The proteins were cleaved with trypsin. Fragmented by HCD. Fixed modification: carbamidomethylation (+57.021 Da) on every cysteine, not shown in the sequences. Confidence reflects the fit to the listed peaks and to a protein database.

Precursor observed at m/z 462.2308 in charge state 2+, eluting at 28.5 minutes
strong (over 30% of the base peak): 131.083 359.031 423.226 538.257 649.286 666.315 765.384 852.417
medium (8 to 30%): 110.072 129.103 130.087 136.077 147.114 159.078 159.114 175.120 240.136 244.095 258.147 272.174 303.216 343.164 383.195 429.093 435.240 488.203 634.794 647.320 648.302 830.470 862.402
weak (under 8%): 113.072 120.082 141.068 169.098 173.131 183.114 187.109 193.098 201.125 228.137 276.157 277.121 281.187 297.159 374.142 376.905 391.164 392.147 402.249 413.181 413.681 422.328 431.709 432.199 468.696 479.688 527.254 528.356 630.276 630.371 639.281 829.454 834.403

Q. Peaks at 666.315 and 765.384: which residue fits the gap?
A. Subtraction gives 99.069, which matches the residue mass of valine (V) (99.068).

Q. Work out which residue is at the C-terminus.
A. Lysine [K].

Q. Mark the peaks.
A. 120.082 imm(F), 129.103 y1-H2O+, 130.087 y1-NH3+, 131.083 a2+, 141.068 b2-H2O+, 147.114 y1+, 159.078 b2+, 159.114 SV-CO internal, 169.098 SV-H2O internal, 187.109 SV internal, 228.137 VQ internal, 240.136 b3-H2O+, 244.095 QD internal, 258.147 b3+, 276.157 y2+, 277.121 FE internal, 343.164 VQD internal, 383.195 y6++, 391.164 QDF internal, 392.147 DFE internal, 423.226 y3+, 538.257 y4+, 648.302 b6+, 649.286 y5-NH3+, 666.315 y5+, 765.384 y6+, 834.403 y7-H2O+, 852.417 y7+

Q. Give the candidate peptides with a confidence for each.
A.
* ASVQDFEK, 99%

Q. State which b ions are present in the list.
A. b2, b3 and b6.

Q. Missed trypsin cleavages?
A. Missed cleavages: none.